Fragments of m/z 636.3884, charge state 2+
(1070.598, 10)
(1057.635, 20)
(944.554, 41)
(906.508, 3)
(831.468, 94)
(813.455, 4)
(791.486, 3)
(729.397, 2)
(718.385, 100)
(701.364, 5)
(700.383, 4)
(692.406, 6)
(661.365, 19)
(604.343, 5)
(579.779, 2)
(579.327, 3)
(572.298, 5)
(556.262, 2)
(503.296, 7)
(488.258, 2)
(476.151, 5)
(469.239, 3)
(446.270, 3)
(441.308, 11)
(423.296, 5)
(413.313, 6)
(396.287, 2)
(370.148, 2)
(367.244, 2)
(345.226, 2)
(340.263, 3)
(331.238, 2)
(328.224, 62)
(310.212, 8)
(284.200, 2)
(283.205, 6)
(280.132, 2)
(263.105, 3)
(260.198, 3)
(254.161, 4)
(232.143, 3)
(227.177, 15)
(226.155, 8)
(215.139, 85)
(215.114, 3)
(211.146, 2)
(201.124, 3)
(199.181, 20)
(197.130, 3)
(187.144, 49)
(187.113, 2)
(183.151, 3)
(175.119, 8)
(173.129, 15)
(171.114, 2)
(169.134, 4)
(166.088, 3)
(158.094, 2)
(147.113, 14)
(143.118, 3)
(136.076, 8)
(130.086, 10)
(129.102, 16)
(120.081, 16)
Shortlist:
* TLLILGGTGTLGR | 0.80
* TLLIIGGTGTLGR | 0.15
Leucine and isoleucine cannot be told apart here.
Observed mass: 1270.762 Da
Explained peaks under the best match:
* 718.385 = y8
* 831.468 = y9
* 215.139 = b2
* 328.224 = b3
* 187.144 = a2
* 944.554 = y10
* 1057.635 = y11
* 199.181 = int(LL-CO)
* 661.365 = y7
* 227.177 = int(LL)
* 441.308 = b4
* 310.212 = b3-H2O
* 175.119 = y1
* 503.296 = y5
* 413.313 = a4
* 604.343 = y6
* 701.364 = y8-NH3
* 423.296 = b4-H2O
* 813.455 = y9-H2O
* 143.118 = int(LG-CO)
* 232.143 = y2
* 215.114 = y2-NH3
* 197.130 = b2-H2O
* 446.270 = y4
* 284.200 = int(ILG)
* 171.114 = int(LG)
* 345.226 = y3
* 158.094 = y1-NH3

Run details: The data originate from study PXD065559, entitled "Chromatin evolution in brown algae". Conditions of this sample: organism: Undaria pinnatifida; medium: Provasoli enriched seawater; extract: acid-extracted histones, in-gel trypsin digest; method: Orbitrap Astral, data-dependent acquisition. Peptides were produced with trypsin as the protease. The fragments were produced by HCD.